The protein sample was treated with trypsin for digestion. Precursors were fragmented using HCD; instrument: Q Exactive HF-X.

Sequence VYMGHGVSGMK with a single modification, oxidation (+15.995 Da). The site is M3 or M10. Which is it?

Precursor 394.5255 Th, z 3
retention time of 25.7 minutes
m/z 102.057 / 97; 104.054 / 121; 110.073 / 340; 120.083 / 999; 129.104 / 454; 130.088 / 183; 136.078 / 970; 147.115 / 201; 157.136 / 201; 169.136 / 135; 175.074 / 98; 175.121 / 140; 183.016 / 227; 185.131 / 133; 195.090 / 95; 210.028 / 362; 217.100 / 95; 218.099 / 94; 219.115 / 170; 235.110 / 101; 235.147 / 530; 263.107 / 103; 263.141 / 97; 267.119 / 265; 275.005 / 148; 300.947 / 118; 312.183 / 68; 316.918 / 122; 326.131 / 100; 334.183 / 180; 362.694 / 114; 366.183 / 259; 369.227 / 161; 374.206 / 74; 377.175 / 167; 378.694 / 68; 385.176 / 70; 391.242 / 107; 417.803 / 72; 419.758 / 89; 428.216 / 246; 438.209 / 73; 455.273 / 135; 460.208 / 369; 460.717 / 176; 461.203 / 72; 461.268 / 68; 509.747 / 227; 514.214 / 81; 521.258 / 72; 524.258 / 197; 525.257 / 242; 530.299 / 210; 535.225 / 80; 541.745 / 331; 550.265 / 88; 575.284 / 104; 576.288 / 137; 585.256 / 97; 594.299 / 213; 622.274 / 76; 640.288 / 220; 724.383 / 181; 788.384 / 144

y7++ at 366.183, y6+ at 594.299 and y8+ at 788.384: consistent with M10, not with M3. The site is M10, and the peptide is written VYMGHGVSGM[Oxidation]K.

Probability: 0.99
Peaks accounted for:
104.054 M immonium
110.073 H immonium
129.104 y1-H2O+
130.088 y1-NH3+
136.078 Y immonium
147.115 y1+
235.147 a2+
263.141 b2+
326.131 internal MGH
334.183 y7-CH4SO++
366.183 y7++
374.206 y4-CH4SO+
428.216 y9-CH4SO++
438.209 y4+
460.208 y9++
509.747 y10-CH4SO++
530.299 y6-CH4SO+
541.745 y10++
576.288 y6-H2O+
594.299 y6+
724.383 y8-CH4SO+
788.384 y8+